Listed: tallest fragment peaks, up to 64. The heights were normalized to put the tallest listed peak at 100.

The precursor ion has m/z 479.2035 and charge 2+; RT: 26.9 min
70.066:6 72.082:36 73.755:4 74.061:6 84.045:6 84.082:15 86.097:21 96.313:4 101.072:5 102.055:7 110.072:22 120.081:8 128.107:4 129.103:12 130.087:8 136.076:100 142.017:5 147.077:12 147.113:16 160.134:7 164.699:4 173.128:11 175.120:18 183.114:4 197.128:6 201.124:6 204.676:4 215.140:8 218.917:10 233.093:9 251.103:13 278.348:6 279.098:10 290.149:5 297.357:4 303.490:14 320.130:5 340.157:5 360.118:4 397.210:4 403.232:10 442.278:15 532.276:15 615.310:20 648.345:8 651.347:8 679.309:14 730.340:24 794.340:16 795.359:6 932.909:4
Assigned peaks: 84.045 is immonium E-H2O | 86.097 is immonium L/I | 102.055 is immonium E | 136.076 is immonium Y | 175.120 is y1 | 251.103 is a2 | 279.098 is b2 | 290.149 is y2 | 340.157 is y5^2 | 403.232 is y3 | 532.276 is y4 | 615.310 is y5-CH4SO | 679.309 is y5 | 730.340 is y6-CH4SO | 794.340 is y6
Ranked matches:
1. YDM[+15.9949]EIDR, confident
Molecular formula: C39H60N10O16S
Theoretical neutral mass: 956.3909 Da
Mass error: +1.6 ppm
Measured neutral mass: 956.392 Da
Order not fixed by the main ion series: none

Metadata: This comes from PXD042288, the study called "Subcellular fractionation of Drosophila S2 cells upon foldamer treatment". The origin of the sample is Drosophila melanogaster. Digestion enzyme: trypsin. These are HCD spectra acquired on Q Exactive HF.